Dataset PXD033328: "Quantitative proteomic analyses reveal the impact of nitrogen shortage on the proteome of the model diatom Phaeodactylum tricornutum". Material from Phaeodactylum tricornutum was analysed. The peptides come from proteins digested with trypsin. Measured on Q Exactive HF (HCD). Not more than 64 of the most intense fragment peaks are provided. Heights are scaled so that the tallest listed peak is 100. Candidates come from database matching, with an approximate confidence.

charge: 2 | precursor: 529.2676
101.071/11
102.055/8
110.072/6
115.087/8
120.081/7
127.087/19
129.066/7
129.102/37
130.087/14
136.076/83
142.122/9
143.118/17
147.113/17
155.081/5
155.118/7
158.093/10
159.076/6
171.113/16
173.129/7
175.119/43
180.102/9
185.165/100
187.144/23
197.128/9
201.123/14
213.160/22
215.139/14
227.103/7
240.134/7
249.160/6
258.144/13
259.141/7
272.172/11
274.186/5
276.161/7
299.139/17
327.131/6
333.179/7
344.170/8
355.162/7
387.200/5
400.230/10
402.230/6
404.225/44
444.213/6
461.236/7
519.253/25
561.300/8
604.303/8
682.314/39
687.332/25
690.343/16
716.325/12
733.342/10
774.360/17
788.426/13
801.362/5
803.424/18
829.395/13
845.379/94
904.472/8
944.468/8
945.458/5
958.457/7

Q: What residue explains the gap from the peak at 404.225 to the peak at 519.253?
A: Delta = 115.028; match: aspartate (D) (residue mass 115.027).

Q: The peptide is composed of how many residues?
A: It contains 8 residues.

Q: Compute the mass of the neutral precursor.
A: (m/z − 1.00728) × 2 = 1056.521 Da.

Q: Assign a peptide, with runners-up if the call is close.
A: VIYYDQTR
Conf.: 0.99

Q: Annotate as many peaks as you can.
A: imm. Q at 101.071 | imm. Y at 136.076 | y1-17 at 158.093 | y1 at 175.119 | a2 at 185.165 | b2 at 213.160 | y2-17 at 259.141 | y3-17 at 387.200 | y3 at 404.225 | y4 at 519.253 | y5 at 682.314 | y6 at 845.379 | y7 at 958.457
Probably mixed in: LGLSPEQGEK/2 at m/z 529.28, with y1 at 147.113 | b2 at 171.113 | y3 at 333.179 | y4 at 461.236 | y6 at 687.332 | y7 at 774.360 | y9 at 944.468